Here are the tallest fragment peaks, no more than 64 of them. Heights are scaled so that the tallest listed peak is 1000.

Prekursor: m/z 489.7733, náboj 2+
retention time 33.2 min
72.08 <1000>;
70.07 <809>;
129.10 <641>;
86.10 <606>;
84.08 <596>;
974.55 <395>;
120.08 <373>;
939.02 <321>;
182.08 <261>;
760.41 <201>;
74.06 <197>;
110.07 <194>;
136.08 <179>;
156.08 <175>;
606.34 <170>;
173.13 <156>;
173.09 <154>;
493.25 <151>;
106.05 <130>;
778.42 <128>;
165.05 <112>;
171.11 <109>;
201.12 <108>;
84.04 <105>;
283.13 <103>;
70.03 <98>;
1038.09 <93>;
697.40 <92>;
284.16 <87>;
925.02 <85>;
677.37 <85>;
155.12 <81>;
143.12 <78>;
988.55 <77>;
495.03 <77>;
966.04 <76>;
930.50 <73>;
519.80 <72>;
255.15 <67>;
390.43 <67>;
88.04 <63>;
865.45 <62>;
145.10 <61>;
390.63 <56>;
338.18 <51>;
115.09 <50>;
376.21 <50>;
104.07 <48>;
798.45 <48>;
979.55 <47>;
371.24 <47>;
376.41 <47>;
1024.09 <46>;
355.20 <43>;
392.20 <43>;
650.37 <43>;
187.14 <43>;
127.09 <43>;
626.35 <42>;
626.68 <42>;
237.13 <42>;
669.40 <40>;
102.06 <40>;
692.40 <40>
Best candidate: LSTAITHVH
ID confidence: confident
Modifications: none
Mass error: +2.7 ppm
Share of listed intensity explained: 37%
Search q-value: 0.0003
Measured neutral mass: 977.532 Da
Residues the ladder does not order: none
Explained peaks:
72.08 <1000> [imm V];
70.07 <809> [?];
129.10 <641> [?];
86.10 <606> [imm L/I];
84.08 <596> [?];
974.55 <395> [?];
120.08 <373> [?];
939.02 <321> [?];
182.08 <261> [?];
760.41 <201> [y7-H2O];
74.06 <197> [imm T];
110.07 <194> [imm H];
136.08 <179> [?];
156.08 <175> [y1];
606.34 <170> [y5];
173.13 <156> [a2];
173.09 <154> [?];
493.25 <151> [y4];
106.05 <130> [?];
778.42 <128> [y7];
165.05 <112> [?];
171.11 <109> [?];
201.12 <108> [b2];
84.04 <105> [?];
283.13 <103> [?];
70.03 <98> [?];
1038.09 <93> [?];
697.40 <92> [?];
284.16 <87> [b3-H2O];
925.02 <85> [?];
677.37 <85> [y6];
155.12 <81> [?];
143.12 <78> [?];
988.55 <77> [?];
495.03 <77> [?];
966.04 <76> [?];
930.50 <73> [?];
519.80 <72> [?];
255.15 <67> [y2];
390.43 <67> [?];
88.04 <63> [?];
865.45 <62> [y8];
145.10 <61> [?];
390.63 <56> [?];
338.18 <51> [internal THV];
115.09 <50> [?];
376.21 <50> [?];
104.07 <48> [?];
798.45 <48> [?];
979.55 <47> [?];
371.24 <47> [?];
376.41 <47> [?];
1024.09 <46> [?];
355.20 <43> [b4-H2O];
392.20 <43> [y3];
650.37 <43> [?];
187.14 <43> [?];
127.09 <43> [?];
626.35 <42> [?];
626.68 <42> [?];
237.13 <42> [y2-H2O];
669.40 <40> [?];
102.06 <40> [?];
692.40 <40> [?]

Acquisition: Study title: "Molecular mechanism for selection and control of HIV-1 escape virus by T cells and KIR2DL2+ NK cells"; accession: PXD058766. Species in the dataset: Homo sapiens and Human immunodeficiency virus 1. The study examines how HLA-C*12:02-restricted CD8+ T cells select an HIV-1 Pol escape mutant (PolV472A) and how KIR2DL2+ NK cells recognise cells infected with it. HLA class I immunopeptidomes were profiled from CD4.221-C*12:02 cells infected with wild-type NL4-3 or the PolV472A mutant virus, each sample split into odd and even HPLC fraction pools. Experimental condition: strain: CD4.221-C*12:02; material: B lymphoblastoid cells; treatment: HIV-1 NL4-3 PolV472A infection; genotype: virus Pol V472A mutant; time: 3 days post infection; extract: HLA class I peptides (W6/32 immunoprecipitation); fraction: even fraction pool. These are peptides measured without any protease digest. The experiment used Q Exactive HF as its mass spectrometer.